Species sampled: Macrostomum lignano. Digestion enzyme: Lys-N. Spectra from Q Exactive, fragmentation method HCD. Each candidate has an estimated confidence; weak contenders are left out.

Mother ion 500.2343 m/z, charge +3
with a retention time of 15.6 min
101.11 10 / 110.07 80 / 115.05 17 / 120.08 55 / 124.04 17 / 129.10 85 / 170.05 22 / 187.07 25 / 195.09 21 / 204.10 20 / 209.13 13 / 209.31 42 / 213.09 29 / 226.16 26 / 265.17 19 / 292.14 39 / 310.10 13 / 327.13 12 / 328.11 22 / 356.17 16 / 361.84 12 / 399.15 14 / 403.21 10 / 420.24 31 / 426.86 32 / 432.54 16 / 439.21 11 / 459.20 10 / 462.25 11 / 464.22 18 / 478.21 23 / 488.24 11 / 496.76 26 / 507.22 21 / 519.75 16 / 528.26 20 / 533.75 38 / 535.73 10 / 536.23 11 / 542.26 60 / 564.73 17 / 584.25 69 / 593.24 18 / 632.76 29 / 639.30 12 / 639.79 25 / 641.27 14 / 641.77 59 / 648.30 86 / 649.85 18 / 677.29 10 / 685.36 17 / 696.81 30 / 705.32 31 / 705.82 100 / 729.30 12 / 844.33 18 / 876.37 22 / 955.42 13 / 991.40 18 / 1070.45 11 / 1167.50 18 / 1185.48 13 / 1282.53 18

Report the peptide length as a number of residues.
13 amino acid residues.

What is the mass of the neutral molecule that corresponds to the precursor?
In daltons, 1497.681, from (m/z − 1.00728) × 3.

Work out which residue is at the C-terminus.
Alanine, symbol A.

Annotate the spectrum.
204.10: y2
226.16: b2
420.24: b4
462.25: b8 2+
542.26: b9 2+
648.30: b11 2+
705.32: b12 2+
187.07: y2-NH3
399.15: y4-NH3
844.33: y7-NH3
677.29: y12-NH3 2+
209.13: b2-NH3
265.17: b3-H2O
403.21: b4-NH3
533.75: b9-NH3 2+
639.30: b11-H2O 2+
639.79: b11-NH3 2+
696.81: b12-NH3 2+
101.11: a1
292.14: PGH internal
327.13: PDN internal
439.21: PGHF internal
110.07: imm. H
120.08: imm. F

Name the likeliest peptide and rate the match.
KPGHFAREC[Carbamidomethyl]PDNA
How sure: confident

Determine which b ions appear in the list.
b2, b4, b8, b9, b11 and b12.

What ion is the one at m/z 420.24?
The ion at m/z 420.24 is b4, corresponding to the first 4 residues (KPGH), charge 1+.